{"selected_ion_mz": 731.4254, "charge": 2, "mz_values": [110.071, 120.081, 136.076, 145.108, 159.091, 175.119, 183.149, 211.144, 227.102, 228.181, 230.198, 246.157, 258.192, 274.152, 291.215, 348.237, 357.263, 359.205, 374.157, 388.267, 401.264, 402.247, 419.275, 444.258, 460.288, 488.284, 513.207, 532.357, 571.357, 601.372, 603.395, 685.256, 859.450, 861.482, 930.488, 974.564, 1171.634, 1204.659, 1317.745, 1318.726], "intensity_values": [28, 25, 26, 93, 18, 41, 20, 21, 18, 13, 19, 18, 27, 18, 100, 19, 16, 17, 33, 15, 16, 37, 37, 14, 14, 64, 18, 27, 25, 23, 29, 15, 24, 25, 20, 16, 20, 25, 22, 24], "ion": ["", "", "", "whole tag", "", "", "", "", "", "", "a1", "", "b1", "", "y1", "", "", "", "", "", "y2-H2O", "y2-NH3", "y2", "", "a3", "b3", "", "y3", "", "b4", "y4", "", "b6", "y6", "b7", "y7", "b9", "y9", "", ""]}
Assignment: [iTRAQ4plex]-LTELEEALQK[iTRAQ4plex]
Confidence in the match: near certain, 99%
Modifications: an iTRAQ 4-plex tag on the N-terminus and an iTRAQ 4-plex tag on K10
Error: +2.2 ppm
Matched intensity: 57%
Bonds covered: 7 of 9
Source protein: Keratin, type II cytoskeletal 5 (Krt5, Q922U2)
Residues: 426-435
Species: Mus musculus

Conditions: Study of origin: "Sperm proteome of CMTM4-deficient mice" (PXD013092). The material is from Mus musculus. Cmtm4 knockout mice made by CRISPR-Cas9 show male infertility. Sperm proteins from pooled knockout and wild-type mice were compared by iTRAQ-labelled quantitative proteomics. Conditions of this sample: material: sperm; itraq mix: Cmtm4 knockout and wild type. Digestion: trypsin. MS/MS acquired on Q Exactive.